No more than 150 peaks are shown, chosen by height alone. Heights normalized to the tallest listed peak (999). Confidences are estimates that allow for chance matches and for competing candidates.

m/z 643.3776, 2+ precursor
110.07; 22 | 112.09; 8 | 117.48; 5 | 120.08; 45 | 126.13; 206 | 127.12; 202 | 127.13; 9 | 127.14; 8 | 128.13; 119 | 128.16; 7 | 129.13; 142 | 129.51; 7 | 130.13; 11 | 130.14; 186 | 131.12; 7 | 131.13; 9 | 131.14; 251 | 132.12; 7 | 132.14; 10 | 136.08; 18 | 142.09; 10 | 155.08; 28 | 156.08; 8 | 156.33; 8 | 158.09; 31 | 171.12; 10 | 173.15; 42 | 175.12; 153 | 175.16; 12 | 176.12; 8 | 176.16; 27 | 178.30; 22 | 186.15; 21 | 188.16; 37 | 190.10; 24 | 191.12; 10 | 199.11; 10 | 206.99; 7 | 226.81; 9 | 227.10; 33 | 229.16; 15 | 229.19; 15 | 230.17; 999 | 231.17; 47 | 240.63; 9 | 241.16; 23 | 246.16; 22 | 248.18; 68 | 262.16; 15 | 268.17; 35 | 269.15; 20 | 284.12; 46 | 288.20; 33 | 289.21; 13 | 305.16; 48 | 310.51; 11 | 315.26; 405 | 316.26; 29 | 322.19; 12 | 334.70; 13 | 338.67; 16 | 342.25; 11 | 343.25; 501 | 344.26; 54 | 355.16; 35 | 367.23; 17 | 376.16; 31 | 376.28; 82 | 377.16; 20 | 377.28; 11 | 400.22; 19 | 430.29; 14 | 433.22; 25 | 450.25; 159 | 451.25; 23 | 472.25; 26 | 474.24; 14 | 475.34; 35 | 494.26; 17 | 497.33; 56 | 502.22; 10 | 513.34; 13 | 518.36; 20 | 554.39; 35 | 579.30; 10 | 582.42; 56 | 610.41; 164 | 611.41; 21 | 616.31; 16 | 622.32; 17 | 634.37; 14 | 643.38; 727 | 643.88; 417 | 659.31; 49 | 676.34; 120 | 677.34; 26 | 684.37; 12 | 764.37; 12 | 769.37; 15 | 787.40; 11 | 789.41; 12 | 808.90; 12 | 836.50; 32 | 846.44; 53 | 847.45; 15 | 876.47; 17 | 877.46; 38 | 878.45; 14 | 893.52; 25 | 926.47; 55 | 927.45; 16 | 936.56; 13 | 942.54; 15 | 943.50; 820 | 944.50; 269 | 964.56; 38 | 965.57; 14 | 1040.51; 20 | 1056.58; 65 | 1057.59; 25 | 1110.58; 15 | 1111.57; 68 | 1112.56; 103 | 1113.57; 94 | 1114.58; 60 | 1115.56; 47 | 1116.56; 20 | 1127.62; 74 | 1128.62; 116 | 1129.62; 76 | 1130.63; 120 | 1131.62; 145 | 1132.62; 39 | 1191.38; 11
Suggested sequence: [TMT6plex]-LPGLPEGAFR
Reliability: confident, 99%
Calculated mass: 1284.7393 Da
Error: +1.0 ppm
Explained intensity: 76%
Bond coverage: 9 of 9
Matched peaks: 230.17 whole tag, 943.50 y9, 643.38 parent^2+, 343.25 b1, 643.88 parent^2+ isotope, 315.26 a1, 944.50 y9 isotope, 131.14 tag reporter, 126.13 tag reporter, 127.12 tag reporter, 130.14 tag reporter, 610.41 b4, 450.25 y4, 175.12 y1, 129.13 tag reporter, 676.34 y6, 128.13 tag reporter, 582.42 a4, 497.33 b3, 926.47 y9-NH3, 344.26 b1 isotope, 846.44 y8, 659.31 y6-NH3, 305.16 y2-NH3, 231.17 whole tag isotope, 284.12 internal PEG, 120.08 immonium F, 964.56 b8, 268.17 internal PGL, 355.16 internal PEGA, 227.10 internal PE, 836.50 b6, 158.09 y1-NH3, 316.26 a1 isotope, 155.08 internal PG, 677.34 y6 isotope, 472.25 y9^2+, 893.52 b7, 433.22 y4-NH3, 451.25 y4 isotope, 611.41 b4 isotope, 494.26 internal PGLPE, 338.67 y6^2+, 847.45 y8 isotope, 634.37 parent-H2O^2+, 965.57 b8 isotope, 789.41 y7, 322.19 y2, 130.13 tag reporter, 579.30 y5, 132.14 tag reporter isotope, 199.11 internal PE-CO, 127.13 tag reporter, 112.09 immonium R-NH3, 176.12 y1 isotope

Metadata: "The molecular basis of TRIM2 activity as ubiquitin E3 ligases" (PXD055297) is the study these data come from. The study's record names Homo sapiens and Mus musculus. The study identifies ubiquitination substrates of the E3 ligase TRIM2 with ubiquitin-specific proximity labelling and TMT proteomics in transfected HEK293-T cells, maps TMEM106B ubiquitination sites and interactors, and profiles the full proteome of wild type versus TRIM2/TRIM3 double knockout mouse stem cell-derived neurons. Experimental condition: method: TMT isobaric labelling, high pH reversed-phase fractionation, nanoLC-MS/MS DDA; fraction: fraction 3. Proteolytic enzyme: trypsin. Method used for fragmentation: HCD.